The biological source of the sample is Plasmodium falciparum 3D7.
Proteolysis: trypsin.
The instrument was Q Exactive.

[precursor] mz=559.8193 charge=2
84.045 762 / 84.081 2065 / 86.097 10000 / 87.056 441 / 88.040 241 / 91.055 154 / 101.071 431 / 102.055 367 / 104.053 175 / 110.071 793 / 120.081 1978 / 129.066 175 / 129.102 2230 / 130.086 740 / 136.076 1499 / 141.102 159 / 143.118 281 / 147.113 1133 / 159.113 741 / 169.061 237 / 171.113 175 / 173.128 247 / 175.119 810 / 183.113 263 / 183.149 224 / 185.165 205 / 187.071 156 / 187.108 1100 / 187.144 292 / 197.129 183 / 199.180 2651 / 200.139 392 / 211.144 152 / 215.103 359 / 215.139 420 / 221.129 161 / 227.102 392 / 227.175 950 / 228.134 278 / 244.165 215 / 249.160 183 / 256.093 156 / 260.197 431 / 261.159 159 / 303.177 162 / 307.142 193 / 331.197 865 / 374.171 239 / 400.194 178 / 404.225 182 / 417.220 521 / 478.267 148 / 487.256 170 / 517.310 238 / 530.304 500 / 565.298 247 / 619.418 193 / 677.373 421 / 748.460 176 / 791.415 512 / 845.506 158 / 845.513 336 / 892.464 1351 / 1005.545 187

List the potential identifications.
1. ILTNFLNQR, probability 99%

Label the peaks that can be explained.
84.045 imm. Q-NH3; 86.097 imm. L/I; 87.056 imm. N; 101.071 imm. Q; 120.081 imm. F; 175.119 y1; 187.144 int. LT-CO; 197.129 int. LT-H2O; 199.180 a2; 200.139 int. LN-CO; 215.139 int. LT; 227.175 b2; 228.134 int. LN; 261.159 int. FL; 303.177 y2; 400.194 y3-NH3; 417.220 y3; 530.304 y4; 677.373 y5; 791.415 y6; 892.464 y7; 1005.545 y8

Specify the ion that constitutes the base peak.
The peak at m/z 86.097 belongs to imm. L/I, i.e. the immonium ion of leucine or isoleucine.

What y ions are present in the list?
y1, y2, y3, y4, y5, y6, y7 and y8.

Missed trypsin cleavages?
Count: 0.

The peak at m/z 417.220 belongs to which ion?
The signal at m/z 417.220 corresponds to y3, namely the last 3 residues (NQR), charge 1+.